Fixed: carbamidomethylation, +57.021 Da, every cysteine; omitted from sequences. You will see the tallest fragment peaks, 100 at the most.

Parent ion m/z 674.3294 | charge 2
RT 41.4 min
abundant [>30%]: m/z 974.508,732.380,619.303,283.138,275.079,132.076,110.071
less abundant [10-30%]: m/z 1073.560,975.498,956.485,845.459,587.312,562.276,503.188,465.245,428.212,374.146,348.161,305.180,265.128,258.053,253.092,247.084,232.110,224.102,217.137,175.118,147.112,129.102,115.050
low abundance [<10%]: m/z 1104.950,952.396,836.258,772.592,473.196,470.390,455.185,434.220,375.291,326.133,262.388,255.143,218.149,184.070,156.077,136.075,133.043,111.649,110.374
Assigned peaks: 147.112 -> y_1 +K, 218.149 -> y_2 +A, 305.180 -> y_3 +S, 434.220 -> y_4 +E, 562.276 -> y_6 +GA, 619.303 -> y_7 +G, 732.380 -> y_8 +L, 845.459 -> y_9 +L, 974.508 -> y_10 +E, 1073.560 -> y_11 +V, 275.079 -> b_2 +NC, 374.146 -> b_3 +V, 503.188 -> b_4 +E, 129.102 -> y_1-H2O, 956.485 -> y_10-H2O, 258.053 -> b_2-NH3, 247.084 -> a_2, 115.050 -> internal GG, 133.043 -> imm. C(cam)
Top candidate: NCVELLGGAESAK
Confidence: 99%
Modified residues: only the fixed ones
Calculated monoisotopic mass: 1346.6500 Da
Precursor mass error: -4.3 ppm
Bonds covered: 10 of 12
Protein match: uroporphyrinogen-III C-methyltransferase (hemD, A0A0K2GBE6)
Protein positions: 451-463

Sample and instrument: The specimen is from Nitrospira moscoviensis. Digestion protease: trypsin. MS/MS acquired on Q Exactive.